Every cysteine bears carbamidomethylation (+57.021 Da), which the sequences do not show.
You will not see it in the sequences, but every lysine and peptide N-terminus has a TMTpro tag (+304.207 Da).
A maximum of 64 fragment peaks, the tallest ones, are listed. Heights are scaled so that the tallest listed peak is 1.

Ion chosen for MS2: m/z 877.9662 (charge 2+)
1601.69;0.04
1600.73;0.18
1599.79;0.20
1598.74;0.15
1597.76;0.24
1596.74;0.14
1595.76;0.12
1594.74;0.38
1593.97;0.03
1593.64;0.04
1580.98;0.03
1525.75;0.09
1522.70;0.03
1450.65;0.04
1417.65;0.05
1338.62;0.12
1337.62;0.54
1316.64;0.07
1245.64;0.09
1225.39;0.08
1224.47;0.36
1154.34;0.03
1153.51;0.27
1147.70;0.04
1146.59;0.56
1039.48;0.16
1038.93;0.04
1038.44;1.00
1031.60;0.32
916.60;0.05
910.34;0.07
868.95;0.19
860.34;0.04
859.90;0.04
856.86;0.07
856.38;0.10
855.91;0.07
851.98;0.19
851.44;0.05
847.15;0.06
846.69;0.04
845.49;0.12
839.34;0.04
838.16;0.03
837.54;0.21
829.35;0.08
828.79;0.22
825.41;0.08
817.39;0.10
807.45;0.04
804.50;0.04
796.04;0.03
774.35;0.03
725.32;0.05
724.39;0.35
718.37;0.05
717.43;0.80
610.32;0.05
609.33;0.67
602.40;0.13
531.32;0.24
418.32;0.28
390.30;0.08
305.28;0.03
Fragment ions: y5 at 609.33 | y6 +D at 724.39 | y7 +D at 839.34 | y8 +A at 910.34 | y10 +GA at 1038.44 | y11 +D at 1153.51 | y12 +A at 1224.47 | y13 +L at 1337.62 | b1 +L at 418.32 | b2 +L at 531.32 | b3 +A at 602.40 | b4 +D at 717.43 | b5 +G at 774.35 | b6 +A at 845.49 | b7 +A at 916.60 | b8 +D at 1031.60 | b9 +D at 1146.59 | b10 +V at 1245.64 | b11 +A at 1316.64 | b12 +T at 1417.65 | b13 +Y at 1580.98 | a1 at 390.30 | a6 at 817.39 | parent-H2O²⁺ at 868.95 | y5 isotope at 610.32 | b4 isotope at 718.37 | y6 isotope at 725.32 | b6 isotope at 846.69 | b9 isotope at 1147.70 | y11 isotope at 1154.34 | y12 isotope at 1225.39 | y13 isotope at 1338.62
Interpretation: LLADGAADDVATYR [high]
Modifications: only the fixed ones | Chemical formula: C70[13C]7H124N18[15N]2O26 | Mass error: +0.4 ppm | Share of listed intensity explained: 68% | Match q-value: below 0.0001 | Source protein: Nucleotide exchange factor GrpE (KY5_6295c, A0A291QIN4) | Position in protein: 49-62 | Protein's organism: Streptomyces formicae | Measured neutral mass: 1753.918 Da

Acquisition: Species of origin: Streptomyces formicae. Sample conditions: material: whole-cell biomass; medium: SFM agar; time: 5 days growth. Enzyme used for proteolysis: trypsin. The measurements used Orbitrap Eclipse as the mass spectrometer and CID for fragmentation. Fragments were measured at unit resolution, so match them within 0.5 m/z.